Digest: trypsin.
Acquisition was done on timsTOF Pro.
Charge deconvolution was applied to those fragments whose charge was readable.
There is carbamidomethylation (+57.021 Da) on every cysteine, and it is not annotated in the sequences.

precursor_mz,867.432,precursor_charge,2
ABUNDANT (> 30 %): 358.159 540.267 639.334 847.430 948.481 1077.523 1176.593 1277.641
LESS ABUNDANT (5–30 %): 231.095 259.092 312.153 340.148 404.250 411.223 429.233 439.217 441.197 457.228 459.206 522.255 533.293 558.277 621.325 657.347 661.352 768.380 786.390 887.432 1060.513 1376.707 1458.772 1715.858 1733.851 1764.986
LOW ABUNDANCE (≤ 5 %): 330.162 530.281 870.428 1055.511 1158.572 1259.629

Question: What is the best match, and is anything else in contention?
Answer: EEVVTVETWQEGSLK (prob. 99%)

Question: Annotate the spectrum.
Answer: 231.10: a2, 259.09: b2, 330.16: a3, 340.15: b3-H2O, 358.16: b3, 404.25: y4, 429.23: a4, 439.22: b4-H2O, 457.23: b4, 530.28: a5, 533.29: y5, 540.27: b5-H2O, 558.28: b5, 657.35: b6, 661.35: y6, 768.38: b7-H2O, 786.39: b7, 847.43: y7, 887.43: b8, 948.48: y8, 1055.51: b9-H2O, 1077.52: y9, 1158.57: y10-H2O, 1176.59: y10, 1259.63: y11-H2O, 1277.64: y11, 1376.71: y12, 1733.85: parent

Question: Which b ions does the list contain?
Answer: b2, b3, b4, b5, b6, b7 and b8.

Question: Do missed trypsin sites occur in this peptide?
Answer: Missed cleavages: none.

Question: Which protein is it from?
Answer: Glutathione S-transferase P (GSTP1, P09211), residues 31 to 45.